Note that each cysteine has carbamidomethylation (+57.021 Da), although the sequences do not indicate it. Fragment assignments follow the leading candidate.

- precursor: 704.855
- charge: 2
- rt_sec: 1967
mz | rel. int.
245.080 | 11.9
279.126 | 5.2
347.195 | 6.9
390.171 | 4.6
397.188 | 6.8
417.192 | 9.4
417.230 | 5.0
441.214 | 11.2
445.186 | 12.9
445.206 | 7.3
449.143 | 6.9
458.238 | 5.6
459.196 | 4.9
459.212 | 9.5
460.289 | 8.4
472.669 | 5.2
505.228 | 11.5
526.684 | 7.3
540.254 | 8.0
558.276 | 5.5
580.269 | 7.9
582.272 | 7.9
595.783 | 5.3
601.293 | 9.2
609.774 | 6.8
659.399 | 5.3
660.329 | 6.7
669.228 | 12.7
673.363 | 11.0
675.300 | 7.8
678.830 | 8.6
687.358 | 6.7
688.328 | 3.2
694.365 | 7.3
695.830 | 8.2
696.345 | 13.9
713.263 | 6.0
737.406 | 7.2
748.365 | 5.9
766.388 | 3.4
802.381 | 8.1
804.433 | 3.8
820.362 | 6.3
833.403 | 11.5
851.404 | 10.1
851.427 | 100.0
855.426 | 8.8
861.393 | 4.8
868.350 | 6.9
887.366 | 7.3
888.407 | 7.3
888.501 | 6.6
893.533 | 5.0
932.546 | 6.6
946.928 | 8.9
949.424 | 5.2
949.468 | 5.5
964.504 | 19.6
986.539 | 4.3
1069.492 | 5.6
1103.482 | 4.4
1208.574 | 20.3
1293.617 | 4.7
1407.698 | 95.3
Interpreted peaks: y7 at 851.427 | y10 at 1208.574 | y8 at 964.504 | prec-17^2 at 696.345 | b4 at 445.186 | int DELF at 505.228 | y7-18 at 833.403 | y4 at 460.289 | b7 at 820.362 | b5 at 558.276 | y10-18^2 at 595.783 | b8 at 949.424
Candidate: VTDELFDEIATR (0.90)
Modified residues: none; Formula: C61H97N15O23; Calculated monoisotopic mass: 1407.6882 Da; Matched intensity: 33%; Precursor neutral mass: 1407.695 Da; Order taken from the database: V1-T2, D3-E4, F6-D7, I9-R12

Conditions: The biological material was derived from Nicotiana benthamiana. Experimental condition: material: leaf; treatment: TurboID-EYFP-p14 (bait); extract: streptavidin enrichment of biotinylated proteins; dose: 200 µM biotin; time: 40 h post-infiltration plus 6 h biotin; method: timsTOF Pro 2, DDA. The proteins underwent trypsin digestion.